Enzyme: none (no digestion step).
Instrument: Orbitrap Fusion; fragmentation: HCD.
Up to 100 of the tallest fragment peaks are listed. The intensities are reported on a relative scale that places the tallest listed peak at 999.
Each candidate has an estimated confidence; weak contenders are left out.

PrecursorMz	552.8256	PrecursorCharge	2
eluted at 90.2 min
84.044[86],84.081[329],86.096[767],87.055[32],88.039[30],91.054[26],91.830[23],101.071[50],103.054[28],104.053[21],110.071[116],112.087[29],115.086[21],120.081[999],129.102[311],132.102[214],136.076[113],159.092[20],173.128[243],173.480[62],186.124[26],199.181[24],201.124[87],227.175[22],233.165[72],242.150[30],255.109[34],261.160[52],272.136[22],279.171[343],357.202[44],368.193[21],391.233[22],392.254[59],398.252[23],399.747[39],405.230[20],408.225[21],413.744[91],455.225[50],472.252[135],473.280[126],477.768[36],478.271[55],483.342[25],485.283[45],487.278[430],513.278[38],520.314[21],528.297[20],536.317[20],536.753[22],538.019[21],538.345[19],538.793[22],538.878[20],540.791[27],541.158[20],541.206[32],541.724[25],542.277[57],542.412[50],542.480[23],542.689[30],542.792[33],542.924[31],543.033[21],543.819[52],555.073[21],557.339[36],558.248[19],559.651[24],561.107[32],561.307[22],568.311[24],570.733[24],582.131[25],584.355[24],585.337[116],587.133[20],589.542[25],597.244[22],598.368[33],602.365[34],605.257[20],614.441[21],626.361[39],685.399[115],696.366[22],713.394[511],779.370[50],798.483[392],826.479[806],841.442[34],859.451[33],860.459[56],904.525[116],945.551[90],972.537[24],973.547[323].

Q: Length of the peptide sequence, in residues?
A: It has 9 residues.

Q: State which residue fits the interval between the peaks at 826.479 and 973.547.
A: The gap amounts to 147.068; the matching residue is phenylalanine (F) at residue mass 147.068.

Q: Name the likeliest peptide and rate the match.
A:
* SLDRIQLFL, 0.99

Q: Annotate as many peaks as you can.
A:
| m/z | ion |
|---|---|
| 132.102 | y1+ |
| 279.171 | y2+ |
| 392.254 | y3+ |
| 520.314 | y4+ |
| 904.525 | y7+ |
| 201.124 | b2+ |
| 472.252 | b4+ |
| 585.337 | b5+ |
| 713.394 | b6+ |
| 357.202 | b6++ |
| 826.479 | b7+ |
| 413.744 | b7++ |
| 973.547 | b8+ |
| 487.278 | b8++ |
| 261.160 | y2-H2O+ |
| 455.225 | b4-NH3+ |
| 568.311 | b5-NH3+ |
| 696.366 | b6-NH3+ |
| 405.230 | b7-NH3++ |
| 478.271 | b8-H2O++ |
| 173.128 | a2+ |
| 557.339 | a5+ |
| 685.399 | a6+ |
| 798.483 | a7+ |
| 945.551 | a8+ |
| 543.819 | precursor-H2O++ |
| 242.150 | internal IQ |
| 272.136 | internal DR |
| 398.252 | internal RIQ |
| 513.278 | internal DRIQ |
| 84.044 | immonium Q-NH3 |
| 86.096 | immonium L/I |
| 88.039 | immonium D |
| 101.071 | immonium Q |
| 112.087 | immonium R-NH3 |
| 120.081 | immonium F |